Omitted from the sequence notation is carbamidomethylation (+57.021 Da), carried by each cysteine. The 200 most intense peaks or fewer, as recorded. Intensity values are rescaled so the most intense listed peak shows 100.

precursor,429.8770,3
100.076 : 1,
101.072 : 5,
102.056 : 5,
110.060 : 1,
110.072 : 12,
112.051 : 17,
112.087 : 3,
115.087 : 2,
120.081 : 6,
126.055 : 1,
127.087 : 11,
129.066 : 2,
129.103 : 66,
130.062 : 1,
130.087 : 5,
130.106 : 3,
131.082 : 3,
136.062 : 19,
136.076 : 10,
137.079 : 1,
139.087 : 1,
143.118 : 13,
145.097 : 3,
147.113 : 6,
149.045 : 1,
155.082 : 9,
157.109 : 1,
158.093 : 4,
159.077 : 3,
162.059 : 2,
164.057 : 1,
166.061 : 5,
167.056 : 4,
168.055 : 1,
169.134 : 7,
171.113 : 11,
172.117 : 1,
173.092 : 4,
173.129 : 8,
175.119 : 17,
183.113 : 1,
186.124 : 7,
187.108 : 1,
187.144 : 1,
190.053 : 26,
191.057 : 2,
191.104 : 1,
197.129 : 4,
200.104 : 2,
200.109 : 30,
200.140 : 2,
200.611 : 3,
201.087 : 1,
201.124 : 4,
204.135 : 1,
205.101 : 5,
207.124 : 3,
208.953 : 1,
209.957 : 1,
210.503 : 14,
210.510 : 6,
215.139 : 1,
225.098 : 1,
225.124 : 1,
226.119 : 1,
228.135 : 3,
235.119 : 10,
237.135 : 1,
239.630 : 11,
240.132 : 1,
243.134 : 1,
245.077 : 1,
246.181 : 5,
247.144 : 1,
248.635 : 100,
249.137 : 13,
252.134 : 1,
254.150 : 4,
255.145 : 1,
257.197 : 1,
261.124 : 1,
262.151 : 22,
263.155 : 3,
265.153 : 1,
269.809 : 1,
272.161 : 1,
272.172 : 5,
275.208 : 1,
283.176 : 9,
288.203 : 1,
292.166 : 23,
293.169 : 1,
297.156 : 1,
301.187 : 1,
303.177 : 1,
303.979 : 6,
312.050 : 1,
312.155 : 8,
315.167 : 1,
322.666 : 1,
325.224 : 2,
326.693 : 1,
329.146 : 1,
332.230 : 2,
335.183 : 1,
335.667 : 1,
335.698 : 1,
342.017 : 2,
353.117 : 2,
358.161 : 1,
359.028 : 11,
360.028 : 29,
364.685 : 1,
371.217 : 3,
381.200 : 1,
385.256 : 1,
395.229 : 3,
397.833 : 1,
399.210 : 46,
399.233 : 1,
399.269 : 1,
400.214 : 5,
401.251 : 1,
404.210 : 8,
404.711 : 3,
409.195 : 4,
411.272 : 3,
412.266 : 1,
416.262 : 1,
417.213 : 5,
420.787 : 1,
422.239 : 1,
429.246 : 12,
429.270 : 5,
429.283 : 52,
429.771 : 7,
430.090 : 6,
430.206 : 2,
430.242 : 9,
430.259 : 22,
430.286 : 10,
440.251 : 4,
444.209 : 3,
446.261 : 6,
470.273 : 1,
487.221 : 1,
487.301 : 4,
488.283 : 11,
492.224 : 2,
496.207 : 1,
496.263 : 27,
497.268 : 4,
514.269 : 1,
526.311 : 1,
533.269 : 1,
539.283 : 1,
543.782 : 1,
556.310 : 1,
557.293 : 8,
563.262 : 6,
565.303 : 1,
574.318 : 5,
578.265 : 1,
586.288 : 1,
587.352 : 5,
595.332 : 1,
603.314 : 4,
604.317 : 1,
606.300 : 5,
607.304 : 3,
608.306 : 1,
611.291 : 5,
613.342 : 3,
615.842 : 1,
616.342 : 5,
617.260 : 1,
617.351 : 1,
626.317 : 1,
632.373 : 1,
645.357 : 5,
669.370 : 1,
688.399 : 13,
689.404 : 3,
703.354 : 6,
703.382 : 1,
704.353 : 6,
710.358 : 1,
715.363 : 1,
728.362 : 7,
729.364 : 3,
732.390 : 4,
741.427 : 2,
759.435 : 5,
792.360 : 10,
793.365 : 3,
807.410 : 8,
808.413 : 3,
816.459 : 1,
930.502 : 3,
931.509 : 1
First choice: [+42.0106]-M[+15.9949]YKPVDPHSR
Assignment confidence: confident, 99%
Elemental formula: C56H86N16O17S
Calculated mass: 1286.6078 Da
Mass error: +1.1 ppm
Intensity explained: 37%
Protein match: Double-stranded RNA-binding protein Staufen homolog 1 (Stau1, Q9Z108)
Taxon: Mus musculus
Neutral mass: 1286.609 Da
Order taken from the database: none
Assignments:
* 175.119 = y1
* 262.151 = y2
* 399.210 = y3
* 200.109 = y3++
* 496.263 = y4
* 248.635 = y4++
* 611.291 = y5
* 710.358 = y6
* 807.410 = y7
* 404.210 = y7++
* 269.809 = y7+++
* 190.053 = b1
* 353.117 = b2
* 578.265 = b4
* 792.360 = b6
* 157.109 = y1-H2O
* 158.093 = y1-NH3
* 381.200 = y3-H2O
* 191.104 = y3-H2O++
* 239.630 = y4-H2O++
* 417.213 = b3-CH4SO
* 514.269 = b4-CH4SO
* 728.362 = b6-CH4SO
* 162.059 = a1
* 312.155 = int. PVD
* 325.224 = int. KPV
* 440.251 = int. KPVD
* 110.072 = immonium H
* 112.087 = immonium R-NH3
* 136.076 = immonium Y
* 137.079 = immonium Y M+1
* 191.057 = b1 M+1
* 200.611 = y3++ M+1
* 240.132 = y4-H2O++ M+1
* 249.137 = y4++ M+1
* 263.155 = y2 M+1
* 400.214 = y3 M+1
* 404.711 = y7++ M+1
* 497.268 = y4 M+1
* 729.364 = b6-CH4SO M+1
* 793.365 = b6 M+1
* 808.413 = y7 M+1

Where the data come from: Species sampled: Mus musculus. Sample conditions: material: brain hemisphere dissociated cells; genotype: wild type (R6/2 littermate); treatment: UV cross-linked (254 nm); extract: oligo(dT) pull-down of RNA-bound peptides; method: Q Exactive HF, C18 nanoLC, DDA. For digestion, trypsin was used. Fragmentation | HCD.